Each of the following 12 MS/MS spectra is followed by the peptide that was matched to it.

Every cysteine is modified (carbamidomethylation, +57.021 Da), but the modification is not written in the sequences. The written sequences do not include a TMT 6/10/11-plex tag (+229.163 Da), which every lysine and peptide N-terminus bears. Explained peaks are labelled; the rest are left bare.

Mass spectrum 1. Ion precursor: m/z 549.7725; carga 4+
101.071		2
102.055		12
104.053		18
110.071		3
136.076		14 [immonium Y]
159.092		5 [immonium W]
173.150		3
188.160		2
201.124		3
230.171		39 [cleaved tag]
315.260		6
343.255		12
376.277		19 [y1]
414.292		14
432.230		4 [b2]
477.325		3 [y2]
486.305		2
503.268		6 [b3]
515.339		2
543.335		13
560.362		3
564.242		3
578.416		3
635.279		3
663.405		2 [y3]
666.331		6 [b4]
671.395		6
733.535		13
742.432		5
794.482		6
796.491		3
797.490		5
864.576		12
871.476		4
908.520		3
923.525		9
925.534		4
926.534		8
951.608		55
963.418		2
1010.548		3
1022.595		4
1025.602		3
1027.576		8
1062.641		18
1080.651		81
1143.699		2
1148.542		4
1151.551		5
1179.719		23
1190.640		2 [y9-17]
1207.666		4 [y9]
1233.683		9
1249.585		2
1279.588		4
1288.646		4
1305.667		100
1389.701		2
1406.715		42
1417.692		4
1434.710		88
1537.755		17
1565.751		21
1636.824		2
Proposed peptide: SDAYYCTGDVTAWTK (prob. 90%)

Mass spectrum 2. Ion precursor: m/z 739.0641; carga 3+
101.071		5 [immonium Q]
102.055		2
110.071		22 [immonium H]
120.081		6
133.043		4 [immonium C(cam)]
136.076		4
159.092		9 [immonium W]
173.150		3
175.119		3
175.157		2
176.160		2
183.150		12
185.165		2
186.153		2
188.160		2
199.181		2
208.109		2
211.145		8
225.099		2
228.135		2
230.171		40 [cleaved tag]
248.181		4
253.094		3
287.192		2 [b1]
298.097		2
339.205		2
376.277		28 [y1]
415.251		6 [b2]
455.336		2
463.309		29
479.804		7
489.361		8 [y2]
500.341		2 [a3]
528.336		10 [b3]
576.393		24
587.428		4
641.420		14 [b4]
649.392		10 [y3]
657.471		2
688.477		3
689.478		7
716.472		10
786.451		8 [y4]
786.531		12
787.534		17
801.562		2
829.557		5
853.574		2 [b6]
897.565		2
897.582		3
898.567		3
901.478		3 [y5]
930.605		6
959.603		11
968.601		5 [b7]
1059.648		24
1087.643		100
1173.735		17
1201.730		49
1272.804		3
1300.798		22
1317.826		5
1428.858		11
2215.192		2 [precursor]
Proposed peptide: GQLLVLDCWDHCIK (prob. 99%)

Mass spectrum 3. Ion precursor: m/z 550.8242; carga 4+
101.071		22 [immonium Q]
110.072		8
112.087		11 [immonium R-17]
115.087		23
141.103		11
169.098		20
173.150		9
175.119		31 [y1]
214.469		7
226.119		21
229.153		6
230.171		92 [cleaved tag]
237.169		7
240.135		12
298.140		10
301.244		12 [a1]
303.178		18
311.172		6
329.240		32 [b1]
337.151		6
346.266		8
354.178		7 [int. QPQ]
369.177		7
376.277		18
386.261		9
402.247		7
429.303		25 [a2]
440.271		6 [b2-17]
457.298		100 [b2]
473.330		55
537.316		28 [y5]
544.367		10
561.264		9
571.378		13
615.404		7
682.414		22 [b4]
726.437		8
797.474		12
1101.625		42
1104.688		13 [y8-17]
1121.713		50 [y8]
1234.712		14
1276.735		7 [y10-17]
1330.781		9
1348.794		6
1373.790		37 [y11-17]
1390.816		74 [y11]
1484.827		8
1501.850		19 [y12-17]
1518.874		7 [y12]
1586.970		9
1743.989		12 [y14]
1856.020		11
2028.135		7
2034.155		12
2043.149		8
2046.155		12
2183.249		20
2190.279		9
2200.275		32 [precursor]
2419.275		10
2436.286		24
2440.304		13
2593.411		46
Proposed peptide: VQPQQPGDAKRPPAPR (prob. 90%)

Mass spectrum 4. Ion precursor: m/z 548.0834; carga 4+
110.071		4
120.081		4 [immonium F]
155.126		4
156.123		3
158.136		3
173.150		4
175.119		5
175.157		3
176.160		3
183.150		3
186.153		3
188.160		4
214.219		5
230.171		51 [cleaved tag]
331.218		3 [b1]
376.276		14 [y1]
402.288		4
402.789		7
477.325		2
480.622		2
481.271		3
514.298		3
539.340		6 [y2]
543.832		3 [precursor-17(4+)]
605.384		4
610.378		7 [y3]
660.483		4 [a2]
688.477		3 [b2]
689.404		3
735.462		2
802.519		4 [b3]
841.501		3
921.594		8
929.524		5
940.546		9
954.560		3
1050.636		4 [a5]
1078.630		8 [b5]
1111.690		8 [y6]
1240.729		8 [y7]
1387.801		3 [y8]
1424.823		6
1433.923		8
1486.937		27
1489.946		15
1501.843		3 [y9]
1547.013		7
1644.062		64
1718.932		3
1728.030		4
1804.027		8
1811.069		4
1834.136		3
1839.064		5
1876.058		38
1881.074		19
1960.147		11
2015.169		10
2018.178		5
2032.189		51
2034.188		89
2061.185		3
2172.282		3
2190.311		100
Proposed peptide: TKNFESGKAYK (prob. 90%)

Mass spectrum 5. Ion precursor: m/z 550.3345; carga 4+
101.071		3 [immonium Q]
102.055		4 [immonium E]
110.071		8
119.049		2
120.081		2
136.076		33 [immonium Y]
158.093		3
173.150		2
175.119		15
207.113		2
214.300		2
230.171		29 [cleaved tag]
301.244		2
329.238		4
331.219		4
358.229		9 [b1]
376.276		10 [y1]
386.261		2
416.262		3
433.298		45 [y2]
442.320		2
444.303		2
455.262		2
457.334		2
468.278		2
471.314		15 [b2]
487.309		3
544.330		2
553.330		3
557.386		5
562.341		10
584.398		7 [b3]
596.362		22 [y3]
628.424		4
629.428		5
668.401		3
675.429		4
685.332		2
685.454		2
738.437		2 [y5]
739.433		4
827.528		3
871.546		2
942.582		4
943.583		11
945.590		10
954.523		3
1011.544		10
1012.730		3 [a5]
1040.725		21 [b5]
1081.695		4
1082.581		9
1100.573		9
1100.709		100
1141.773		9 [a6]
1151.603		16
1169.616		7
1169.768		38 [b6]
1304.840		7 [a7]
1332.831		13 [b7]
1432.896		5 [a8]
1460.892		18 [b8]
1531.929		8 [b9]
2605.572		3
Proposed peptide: QLIVKEYQAAYGK (prob. 99%)

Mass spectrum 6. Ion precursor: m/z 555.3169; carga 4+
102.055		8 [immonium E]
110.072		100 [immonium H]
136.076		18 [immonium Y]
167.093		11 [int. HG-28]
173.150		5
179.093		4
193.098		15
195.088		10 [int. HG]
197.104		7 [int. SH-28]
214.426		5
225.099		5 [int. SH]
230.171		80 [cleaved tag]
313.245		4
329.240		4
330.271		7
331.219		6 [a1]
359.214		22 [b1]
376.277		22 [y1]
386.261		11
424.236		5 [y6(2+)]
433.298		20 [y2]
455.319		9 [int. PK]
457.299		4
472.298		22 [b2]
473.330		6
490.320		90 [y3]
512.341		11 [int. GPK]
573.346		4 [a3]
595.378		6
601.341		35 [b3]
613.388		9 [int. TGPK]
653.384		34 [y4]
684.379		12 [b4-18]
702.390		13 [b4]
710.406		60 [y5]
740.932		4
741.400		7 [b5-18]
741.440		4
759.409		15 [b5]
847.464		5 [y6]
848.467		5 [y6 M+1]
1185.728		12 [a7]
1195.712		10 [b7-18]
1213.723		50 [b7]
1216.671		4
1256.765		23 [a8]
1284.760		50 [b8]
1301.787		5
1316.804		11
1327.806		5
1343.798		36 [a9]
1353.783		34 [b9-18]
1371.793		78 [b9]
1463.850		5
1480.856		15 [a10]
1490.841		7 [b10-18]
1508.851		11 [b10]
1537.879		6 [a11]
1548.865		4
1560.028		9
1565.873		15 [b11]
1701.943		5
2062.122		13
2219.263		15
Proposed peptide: ELETGPKASHGYGGK (prob. 99%)

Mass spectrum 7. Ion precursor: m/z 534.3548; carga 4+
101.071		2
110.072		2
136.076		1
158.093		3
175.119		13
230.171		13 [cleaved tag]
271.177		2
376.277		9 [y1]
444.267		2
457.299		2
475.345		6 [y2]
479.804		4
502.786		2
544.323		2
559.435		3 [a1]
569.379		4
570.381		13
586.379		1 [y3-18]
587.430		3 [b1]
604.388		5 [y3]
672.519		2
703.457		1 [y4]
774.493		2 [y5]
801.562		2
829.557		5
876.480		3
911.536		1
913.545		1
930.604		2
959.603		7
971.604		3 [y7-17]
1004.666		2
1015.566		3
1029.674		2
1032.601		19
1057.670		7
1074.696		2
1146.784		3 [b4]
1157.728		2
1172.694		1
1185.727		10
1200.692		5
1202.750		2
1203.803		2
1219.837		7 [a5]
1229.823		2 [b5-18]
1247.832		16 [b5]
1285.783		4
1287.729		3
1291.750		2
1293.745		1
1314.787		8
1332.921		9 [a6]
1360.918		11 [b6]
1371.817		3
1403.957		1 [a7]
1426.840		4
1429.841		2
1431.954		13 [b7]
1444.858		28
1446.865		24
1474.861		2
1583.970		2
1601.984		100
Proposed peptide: KKTTTIAVEVK (prob. 99%)

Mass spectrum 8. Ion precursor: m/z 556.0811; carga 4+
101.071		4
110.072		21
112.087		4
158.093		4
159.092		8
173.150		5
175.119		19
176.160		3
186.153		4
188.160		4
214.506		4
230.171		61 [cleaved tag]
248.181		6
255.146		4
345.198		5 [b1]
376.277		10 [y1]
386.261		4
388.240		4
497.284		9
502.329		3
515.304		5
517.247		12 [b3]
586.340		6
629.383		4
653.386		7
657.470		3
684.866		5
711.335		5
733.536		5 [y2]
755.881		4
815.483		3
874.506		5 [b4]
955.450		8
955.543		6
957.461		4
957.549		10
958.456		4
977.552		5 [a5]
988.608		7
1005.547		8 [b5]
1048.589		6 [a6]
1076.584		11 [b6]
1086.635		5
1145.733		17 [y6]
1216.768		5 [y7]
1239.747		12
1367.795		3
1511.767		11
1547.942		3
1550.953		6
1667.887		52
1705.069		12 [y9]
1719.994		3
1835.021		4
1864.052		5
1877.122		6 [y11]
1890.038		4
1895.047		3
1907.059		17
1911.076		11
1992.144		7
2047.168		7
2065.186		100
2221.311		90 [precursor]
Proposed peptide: DGDKMAPSVEKK (prob. 90%)

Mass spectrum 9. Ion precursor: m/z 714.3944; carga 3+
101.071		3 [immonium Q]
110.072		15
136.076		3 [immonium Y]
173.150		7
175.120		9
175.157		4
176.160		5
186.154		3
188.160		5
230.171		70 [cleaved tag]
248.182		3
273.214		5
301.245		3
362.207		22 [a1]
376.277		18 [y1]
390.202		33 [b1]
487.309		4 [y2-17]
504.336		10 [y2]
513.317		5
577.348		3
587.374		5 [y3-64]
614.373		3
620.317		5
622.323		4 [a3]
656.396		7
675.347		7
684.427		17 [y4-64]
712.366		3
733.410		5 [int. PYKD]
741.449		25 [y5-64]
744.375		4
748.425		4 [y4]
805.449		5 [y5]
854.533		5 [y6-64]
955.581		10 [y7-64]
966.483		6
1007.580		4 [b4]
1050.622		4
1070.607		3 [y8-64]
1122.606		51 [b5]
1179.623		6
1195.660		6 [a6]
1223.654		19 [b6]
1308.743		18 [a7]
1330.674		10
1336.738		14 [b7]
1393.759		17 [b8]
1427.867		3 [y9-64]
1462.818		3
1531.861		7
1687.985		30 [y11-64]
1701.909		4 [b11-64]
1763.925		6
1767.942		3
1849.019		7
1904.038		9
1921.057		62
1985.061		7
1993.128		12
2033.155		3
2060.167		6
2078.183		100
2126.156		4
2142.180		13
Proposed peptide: CPYKDTLGPM[Oxidation]QK (prob. 99%)

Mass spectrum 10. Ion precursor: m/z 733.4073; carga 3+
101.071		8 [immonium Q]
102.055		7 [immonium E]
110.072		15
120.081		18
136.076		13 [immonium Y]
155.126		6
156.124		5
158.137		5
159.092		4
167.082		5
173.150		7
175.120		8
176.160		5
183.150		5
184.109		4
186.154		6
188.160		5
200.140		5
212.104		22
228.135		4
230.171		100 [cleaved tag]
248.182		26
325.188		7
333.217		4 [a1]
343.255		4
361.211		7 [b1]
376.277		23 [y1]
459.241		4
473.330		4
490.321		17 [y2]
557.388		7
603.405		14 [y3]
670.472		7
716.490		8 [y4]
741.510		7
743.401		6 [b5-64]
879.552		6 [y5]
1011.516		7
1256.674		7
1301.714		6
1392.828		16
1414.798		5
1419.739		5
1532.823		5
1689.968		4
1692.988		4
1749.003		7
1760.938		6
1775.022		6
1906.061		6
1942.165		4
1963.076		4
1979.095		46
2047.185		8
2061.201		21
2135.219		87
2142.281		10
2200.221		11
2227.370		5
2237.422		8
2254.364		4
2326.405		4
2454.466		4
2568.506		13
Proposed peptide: MM[Oxidation]ALDREVQYLLNK (prob. 85%)

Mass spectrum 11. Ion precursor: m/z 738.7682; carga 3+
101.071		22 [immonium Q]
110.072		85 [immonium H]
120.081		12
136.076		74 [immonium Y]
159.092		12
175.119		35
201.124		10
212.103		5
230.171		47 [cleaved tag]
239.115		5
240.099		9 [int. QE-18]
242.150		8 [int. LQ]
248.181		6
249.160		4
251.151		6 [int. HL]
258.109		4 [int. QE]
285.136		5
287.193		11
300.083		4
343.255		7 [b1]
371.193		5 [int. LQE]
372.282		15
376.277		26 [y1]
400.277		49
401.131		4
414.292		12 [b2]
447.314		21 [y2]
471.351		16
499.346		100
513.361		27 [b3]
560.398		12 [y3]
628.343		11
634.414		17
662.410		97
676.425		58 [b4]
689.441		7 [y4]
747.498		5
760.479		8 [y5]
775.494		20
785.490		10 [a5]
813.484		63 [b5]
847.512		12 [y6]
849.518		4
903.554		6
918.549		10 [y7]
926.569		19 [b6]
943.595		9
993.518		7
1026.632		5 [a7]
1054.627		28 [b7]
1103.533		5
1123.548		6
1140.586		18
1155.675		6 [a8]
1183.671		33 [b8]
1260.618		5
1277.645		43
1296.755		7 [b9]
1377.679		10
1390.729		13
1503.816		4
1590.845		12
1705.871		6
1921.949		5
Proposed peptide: IAVYHLQELASAELAK (prob. 99%)

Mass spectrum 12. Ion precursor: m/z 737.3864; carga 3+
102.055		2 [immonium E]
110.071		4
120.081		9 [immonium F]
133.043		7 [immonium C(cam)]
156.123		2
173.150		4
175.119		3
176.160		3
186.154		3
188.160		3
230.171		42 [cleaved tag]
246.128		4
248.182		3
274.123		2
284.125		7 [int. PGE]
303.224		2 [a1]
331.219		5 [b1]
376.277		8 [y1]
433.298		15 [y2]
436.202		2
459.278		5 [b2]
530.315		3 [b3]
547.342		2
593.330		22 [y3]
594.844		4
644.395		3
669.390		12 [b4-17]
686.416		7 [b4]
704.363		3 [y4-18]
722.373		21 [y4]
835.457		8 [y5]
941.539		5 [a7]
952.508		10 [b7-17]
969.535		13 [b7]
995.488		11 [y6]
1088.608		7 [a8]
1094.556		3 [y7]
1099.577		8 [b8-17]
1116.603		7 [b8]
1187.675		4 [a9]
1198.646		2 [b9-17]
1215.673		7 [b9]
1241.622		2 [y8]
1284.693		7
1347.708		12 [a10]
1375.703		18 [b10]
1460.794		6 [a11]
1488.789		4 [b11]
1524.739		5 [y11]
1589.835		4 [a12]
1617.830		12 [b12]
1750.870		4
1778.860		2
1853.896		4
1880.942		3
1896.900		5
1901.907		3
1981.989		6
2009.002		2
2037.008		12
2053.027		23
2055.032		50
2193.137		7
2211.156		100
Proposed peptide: TQARPGEFVCIECGK (prob. 99%)

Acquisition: Species of origin: Homo sapiens. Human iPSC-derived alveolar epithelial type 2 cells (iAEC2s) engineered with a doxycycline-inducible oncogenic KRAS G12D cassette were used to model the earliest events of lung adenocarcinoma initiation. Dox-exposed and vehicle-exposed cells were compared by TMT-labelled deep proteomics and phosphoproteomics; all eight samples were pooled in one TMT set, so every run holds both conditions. Digestion protease: trypsin. Which instrument? Q Exactive HF-X. Where isotope peaks gave a fragment's charge, it was converted to its singly charged m/z.